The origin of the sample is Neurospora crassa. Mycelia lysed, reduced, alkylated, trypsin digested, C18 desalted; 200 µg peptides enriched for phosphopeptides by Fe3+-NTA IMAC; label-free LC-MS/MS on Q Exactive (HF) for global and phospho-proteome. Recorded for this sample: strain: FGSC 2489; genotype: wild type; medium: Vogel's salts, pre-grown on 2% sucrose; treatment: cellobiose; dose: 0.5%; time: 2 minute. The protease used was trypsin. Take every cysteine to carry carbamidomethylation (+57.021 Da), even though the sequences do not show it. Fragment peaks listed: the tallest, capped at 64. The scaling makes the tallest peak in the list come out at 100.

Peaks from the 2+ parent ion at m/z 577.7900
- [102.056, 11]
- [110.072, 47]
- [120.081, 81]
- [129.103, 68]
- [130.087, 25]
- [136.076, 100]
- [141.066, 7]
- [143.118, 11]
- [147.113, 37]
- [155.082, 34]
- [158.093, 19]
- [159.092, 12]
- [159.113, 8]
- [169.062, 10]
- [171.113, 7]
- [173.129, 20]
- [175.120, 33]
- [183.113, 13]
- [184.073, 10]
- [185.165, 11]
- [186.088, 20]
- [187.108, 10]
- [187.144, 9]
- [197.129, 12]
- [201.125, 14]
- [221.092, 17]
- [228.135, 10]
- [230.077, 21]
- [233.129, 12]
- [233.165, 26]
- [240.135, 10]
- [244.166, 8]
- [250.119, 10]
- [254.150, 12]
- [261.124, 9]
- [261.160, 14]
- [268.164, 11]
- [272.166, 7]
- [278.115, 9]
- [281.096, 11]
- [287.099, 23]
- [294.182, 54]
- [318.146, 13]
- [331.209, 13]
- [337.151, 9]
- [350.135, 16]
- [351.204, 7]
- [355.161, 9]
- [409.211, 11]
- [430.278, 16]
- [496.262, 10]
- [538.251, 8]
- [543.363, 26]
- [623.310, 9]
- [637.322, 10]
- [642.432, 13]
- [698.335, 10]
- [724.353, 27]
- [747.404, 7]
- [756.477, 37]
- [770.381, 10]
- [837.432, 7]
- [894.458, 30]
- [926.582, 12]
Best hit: YPGISVEDFK, very high
Organism: Neurospora crassa; Observed mass: 1153.565 Da
Assigned peaks: 102.056 immonium E; 120.081 immonium F; 129.103 y1-H2O; 130.087 y1-NH3; 136.076 immonium Y; 147.113 y1; 233.129 a2; 261.124 b2; 268.164 int PGI; 294.182 y2; 318.146 b3; 409.211 y3; 496.262 y9 2+; 538.251 y4; 637.322 y5; 724.353 y6; 837.432 y7; 894.458 y8